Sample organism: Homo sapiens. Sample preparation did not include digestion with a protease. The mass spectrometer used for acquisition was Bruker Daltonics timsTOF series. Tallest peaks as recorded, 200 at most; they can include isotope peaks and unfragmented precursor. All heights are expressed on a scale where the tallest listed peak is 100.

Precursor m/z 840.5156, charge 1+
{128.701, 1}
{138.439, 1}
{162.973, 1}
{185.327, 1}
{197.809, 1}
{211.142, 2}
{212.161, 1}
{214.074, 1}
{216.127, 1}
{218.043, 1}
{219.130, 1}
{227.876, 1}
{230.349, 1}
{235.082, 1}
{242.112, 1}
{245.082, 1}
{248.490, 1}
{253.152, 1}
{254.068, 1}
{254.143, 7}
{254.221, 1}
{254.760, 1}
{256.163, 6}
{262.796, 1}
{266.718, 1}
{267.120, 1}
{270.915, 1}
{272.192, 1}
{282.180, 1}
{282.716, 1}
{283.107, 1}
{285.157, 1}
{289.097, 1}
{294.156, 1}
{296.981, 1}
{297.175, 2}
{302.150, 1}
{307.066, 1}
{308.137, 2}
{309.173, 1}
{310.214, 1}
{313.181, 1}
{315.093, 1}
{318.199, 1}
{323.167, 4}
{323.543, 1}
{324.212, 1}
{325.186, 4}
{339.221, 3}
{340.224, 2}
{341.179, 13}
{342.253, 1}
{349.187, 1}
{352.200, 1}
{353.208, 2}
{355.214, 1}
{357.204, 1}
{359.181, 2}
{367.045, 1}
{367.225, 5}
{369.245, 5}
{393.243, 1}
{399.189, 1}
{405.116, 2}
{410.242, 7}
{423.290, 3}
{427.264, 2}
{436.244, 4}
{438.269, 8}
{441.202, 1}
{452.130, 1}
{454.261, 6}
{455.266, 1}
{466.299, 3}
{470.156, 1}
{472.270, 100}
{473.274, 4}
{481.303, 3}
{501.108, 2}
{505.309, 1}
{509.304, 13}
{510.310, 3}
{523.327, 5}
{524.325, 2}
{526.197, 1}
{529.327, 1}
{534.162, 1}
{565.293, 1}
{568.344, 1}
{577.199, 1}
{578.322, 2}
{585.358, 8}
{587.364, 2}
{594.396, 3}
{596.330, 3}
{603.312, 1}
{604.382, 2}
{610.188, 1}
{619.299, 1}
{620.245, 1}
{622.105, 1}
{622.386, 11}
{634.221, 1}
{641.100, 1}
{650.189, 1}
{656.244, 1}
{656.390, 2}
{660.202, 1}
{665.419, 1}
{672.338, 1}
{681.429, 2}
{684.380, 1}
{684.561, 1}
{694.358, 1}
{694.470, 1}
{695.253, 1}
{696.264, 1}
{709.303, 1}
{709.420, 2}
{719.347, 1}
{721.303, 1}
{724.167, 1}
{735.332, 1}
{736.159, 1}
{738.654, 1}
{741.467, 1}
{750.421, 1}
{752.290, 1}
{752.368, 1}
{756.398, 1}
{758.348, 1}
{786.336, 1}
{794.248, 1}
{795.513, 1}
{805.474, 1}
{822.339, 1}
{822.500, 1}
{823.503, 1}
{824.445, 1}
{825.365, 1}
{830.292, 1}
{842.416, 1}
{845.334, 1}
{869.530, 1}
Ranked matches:
* LAALPGVSL (almost certain, 99%)
Modified residues: none | Formula: C39H69N9O11 | Precursor error: -4.0 ppm | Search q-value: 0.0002 | Source protein: Lck-interacting transmembrane adapter 1 (LIME1, Q9H400) | Species: Homo sapiens | Stretches of unproven order: L1-A2
Fragment matches: 472.27 is y5; 341.18 is internal-PGVS; 622.39 is b7; 585.36 is y6; 254.14 is internal-PGV; 454.26 is y5-H2O; 256.16 is b3; 367.23 is internal-LPGV; 523.33 is b6; 369.25 is b4; 473.27 is y5 isotope; 594.40 is a7; 466.30 is b5; 681.43 is a8; 709.42 is b8; 656.39 is y7; 524.33 is b6 isotope; 211.14 is internal-LP; 604.38 is b7-H2O; 318.20 is y3; 505.31 is b6-H2O; 822.50 is prec-H2O; 357.20 is y4-H2O; 455.27 is y5-H2O isotope; 823.50 is prec-H2O isotope; 282.18 is internal-ALP; 219.13 is y2